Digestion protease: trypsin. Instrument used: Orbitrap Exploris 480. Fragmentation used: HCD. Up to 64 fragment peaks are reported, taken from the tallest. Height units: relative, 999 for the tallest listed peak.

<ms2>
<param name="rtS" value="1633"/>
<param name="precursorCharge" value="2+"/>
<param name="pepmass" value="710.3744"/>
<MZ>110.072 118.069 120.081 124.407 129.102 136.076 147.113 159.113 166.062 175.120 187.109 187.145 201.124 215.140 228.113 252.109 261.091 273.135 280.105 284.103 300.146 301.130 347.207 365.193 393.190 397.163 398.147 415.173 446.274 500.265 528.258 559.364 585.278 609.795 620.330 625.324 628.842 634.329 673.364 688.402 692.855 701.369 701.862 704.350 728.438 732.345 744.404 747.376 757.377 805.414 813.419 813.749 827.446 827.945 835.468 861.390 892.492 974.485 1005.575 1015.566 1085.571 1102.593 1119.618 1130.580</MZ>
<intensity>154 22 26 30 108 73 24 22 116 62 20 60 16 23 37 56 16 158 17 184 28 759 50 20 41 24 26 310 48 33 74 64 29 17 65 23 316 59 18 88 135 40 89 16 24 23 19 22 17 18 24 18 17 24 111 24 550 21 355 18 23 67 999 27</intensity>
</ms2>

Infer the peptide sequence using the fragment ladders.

Taking the precursor at m/z 710.3744 with its charge of 2+, we get a neutral mass of 1418.734 Da.

y ions read from the C-terminal end; the starting point is water plus a proton (19.018):
y1 175.120: +156.102 = R
y3 347.207: +172.087 = a gap that may be A + T (this step gives no order)
y4 446.274: +99.067 = V
y6 688.402: +242.128 = a gap that may be E + L/I, or K + N (this step gives no order)
y7 835.468: +147.066 = F
y8 892.492: +57.024 = G
y9 1005.575: +113.083 = L/I
y10 1119.618: +114.043 = N
From: last y ion; to: whole peptide (MH+); difference: 300.12 = a gap that may be H + Y, or N + W (this step gives no order)

b-ion ladder, read starting at the N-terminus, from a single proton (1.007):
b2 301.130: +300.123 = a gap that may be H + Y, or N + W (this step gives no order)
b3 415.173: +114.043 = N
b4 528.258: +113.085 = L/I
b5 585.278: +57.020 = G
b6 732.345: +147.067 = F
b7 861.390: +129.045 = E

Joining the ladders at b 861.390 and y 446.274: 113.08 = L/I

Reading, N- to C-terminus: {300.123}NLGFELV{172.087}R (unresolved stretches are given as masses). L stands for leucine or isoleucine, which have the same mass.

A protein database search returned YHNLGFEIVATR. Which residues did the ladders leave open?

300.123 = YH (calculated 300.122)
172.087 = AT (calculated 172.085)
Its calculated mass is 1418.731 Da, and the precursor gives 1418.734.

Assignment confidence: 0.99
Fragment ions: 1119.618 (y10) | 301.130 (b2) | 892.492 (y8) | 1005.575 (y9) | 628.842 (y11++) | 415.173 (b3) | 273.135 (a2) | 110.072 (immonium H) | 835.468 (y7) | 701.862 (parent-NH3++) | 688.402 (y6) | 528.258 (b4) | 136.076 (immonium Y) | 1102.593 (y10-NH3) | 620.330 (y11-NH3++) | 175.120 (y1) | 252.109 (internal-HN) | 347.207 (y3) | 446.274 (y4) | 701.369 (parent-H2O++) | 500.265 (a4) | 585.278 (b5) | 398.147 (b3-NH3) | 120.081 (immonium F) | 861.390 (b7) | 397.163 (b3-H2O) | 732.345 (b6) | 365.193 (internal-HNL) | 704.350 (a6)